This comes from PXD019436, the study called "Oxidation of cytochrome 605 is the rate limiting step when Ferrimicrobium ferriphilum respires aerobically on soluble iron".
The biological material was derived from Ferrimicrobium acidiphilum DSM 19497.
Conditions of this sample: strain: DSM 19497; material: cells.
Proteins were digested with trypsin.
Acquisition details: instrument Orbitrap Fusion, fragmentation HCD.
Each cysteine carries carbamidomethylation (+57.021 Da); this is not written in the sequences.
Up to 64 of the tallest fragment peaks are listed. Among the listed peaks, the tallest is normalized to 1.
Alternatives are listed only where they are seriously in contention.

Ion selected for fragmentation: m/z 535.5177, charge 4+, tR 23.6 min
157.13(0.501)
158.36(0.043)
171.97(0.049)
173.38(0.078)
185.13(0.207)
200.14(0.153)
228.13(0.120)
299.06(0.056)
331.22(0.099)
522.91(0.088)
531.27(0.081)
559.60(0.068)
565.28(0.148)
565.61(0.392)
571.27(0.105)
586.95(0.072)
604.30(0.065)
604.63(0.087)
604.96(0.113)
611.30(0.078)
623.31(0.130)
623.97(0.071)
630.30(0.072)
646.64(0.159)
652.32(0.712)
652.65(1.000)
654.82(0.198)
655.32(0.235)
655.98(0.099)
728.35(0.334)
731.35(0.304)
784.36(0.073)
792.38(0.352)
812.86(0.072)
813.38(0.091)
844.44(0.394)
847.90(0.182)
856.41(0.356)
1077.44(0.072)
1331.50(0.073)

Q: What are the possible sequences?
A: ALSGVQQFSHFQEHPDRR, probability 99%

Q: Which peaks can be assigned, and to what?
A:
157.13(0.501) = a2
158.36(0.043) = n/a
171.97(0.049) = n/a
173.38(0.078) = n/a
185.13(0.207) = b2
200.14(0.153) = internal-VQ-CO
228.13(0.120) = internal-VQ
299.06(0.056) = n/a
331.22(0.099) = y2
522.91(0.088) = n/a
531.27(0.081) = n/a
559.60(0.068) = n/a
565.28(0.148) = b15(3+)
565.61(0.392) = n/a
571.27(0.105) = y13(3+)
586.95(0.072) = n/a
604.30(0.065) = y14(3+)
604.63(0.087) = n/a
604.96(0.113) = n/a
611.30(0.078) = y9(2+)
623.31(0.130) = y15(3+)
623.97(0.071) = n/a
630.30(0.072) = n/a
646.64(0.159) = n/a
652.32(0.712) = y16(3+)
652.65(1.000) = y16(3+) M+1
654.82(0.198) = y10(2+)
655.32(0.235) = y10(2+) M+1
655.98(0.099) = n/a
728.35(0.334) = y11(2+)
731.35(0.304) = n/a
784.36(0.073) = n/a
792.38(0.352) = y12(2+)
812.86(0.072) = n/a
813.38(0.091) = n/a
844.44(0.394) = n/a
847.90(0.182) = y13-NH3(2+)
856.41(0.356) = y13(2+)
1077.44(0.072) = n/a
1331.50(0.073) = n/a

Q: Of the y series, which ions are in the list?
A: y2, y9, y10, y11, y12, y13, y14, y15 and y16.